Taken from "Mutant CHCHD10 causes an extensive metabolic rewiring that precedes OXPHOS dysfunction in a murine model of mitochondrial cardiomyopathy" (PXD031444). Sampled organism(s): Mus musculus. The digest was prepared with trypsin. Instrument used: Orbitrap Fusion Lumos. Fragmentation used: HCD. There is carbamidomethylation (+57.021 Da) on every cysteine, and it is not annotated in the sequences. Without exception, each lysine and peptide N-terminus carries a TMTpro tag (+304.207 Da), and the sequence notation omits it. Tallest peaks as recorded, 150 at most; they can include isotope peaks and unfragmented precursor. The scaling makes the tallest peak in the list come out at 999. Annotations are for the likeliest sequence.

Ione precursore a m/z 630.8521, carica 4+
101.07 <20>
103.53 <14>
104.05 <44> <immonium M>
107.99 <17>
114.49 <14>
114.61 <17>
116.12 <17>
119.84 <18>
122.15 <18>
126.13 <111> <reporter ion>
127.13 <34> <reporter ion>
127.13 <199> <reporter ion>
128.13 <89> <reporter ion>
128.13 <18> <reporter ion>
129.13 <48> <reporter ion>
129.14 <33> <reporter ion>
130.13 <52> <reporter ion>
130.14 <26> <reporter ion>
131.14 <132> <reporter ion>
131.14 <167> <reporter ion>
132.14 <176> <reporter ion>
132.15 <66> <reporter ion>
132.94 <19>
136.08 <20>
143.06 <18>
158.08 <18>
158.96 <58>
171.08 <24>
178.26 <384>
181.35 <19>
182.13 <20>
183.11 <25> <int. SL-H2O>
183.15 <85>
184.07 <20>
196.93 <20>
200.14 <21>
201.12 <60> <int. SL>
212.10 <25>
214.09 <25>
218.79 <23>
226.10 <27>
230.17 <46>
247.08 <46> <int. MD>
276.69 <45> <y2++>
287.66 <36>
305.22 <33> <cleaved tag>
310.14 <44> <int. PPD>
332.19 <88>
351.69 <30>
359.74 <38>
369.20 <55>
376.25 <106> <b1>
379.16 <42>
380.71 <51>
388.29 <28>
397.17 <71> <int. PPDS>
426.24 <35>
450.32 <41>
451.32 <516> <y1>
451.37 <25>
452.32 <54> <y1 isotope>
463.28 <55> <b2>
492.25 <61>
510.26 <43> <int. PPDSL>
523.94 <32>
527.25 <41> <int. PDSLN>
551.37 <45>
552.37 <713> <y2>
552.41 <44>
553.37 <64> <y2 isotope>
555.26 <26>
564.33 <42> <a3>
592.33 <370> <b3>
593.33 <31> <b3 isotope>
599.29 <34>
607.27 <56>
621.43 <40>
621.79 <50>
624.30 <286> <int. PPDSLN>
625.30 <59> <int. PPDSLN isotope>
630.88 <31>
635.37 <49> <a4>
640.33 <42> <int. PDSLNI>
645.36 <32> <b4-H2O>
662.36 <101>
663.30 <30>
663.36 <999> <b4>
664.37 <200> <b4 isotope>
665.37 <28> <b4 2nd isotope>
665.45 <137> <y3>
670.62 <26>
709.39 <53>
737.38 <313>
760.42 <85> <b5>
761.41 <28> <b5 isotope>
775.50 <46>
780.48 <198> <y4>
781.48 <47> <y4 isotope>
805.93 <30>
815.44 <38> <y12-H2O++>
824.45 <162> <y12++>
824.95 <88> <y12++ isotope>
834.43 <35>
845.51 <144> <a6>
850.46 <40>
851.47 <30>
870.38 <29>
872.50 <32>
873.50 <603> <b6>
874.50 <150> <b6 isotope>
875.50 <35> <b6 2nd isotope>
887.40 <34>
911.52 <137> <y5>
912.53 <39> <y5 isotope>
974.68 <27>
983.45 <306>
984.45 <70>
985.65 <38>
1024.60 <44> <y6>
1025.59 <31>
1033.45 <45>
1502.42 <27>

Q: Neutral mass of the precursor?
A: M = (m/z − 1.00728) × 4 = 2519.379 Da.

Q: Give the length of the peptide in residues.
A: A total of 18 residues.

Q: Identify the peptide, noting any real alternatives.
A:
- ASEAPLPPDSLNIMDITK (confidence 99%)

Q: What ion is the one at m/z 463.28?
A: For m/z 463.28, the assignment is b2: the first 2 residues (AS), charge 1+.